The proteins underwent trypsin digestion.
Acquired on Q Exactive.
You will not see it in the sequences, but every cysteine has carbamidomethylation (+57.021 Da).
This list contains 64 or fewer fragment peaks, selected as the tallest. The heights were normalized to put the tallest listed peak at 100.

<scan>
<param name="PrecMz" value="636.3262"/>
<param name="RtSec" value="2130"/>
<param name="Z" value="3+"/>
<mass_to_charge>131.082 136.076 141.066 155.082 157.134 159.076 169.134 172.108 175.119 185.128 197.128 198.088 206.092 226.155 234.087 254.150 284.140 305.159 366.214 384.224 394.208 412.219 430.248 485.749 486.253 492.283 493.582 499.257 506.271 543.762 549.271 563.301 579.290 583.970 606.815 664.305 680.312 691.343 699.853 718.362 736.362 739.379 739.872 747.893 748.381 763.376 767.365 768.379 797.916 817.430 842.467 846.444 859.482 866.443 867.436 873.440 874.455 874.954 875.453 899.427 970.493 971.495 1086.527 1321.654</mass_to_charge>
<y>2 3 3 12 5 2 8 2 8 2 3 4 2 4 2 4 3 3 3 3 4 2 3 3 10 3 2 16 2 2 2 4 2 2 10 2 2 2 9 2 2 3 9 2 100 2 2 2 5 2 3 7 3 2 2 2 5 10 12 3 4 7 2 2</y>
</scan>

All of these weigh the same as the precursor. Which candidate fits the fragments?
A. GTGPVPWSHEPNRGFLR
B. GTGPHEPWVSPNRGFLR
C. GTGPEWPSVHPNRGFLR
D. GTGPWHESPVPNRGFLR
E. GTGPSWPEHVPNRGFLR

A.

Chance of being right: 99%
Labelled peaks: [(131.08, "a2"), (141.07, "b2-H2O"), (155.08, "int. GP"), (159.08, "b2"), (169.13, "int. PV-CO"), (175.12, "y1"), (197.13, "int. PV"), (198.09, "b3-H2O"), (254.15, "int. GPV"), (284.14, "int. PW"), (384.22, "a5"), (394.21, "b5-H2O"), (412.22, "b5"), (430.25, "y7(2+)"), (486.25, "y8-NH3(2+)"), (563.30, "y9(2+)"), (606.82, "y10(2+)"), (691.34, "y11-NH3(2+)"), (699.85, "y11(2+)"), (739.38, "y12-H2O(2+)"), (739.87, "y12-NH3(2+)"), (748.38, "y12(2+)"), (797.92, "y13(2+)"), (842.47, "y7-NH3"), (846.44, "y14(2+)"), (859.48, "y7"), (866.44, "y15-NH3(2+)"), (874.95, "y15(2+)"), (875.45, "y15(2+) isotope")]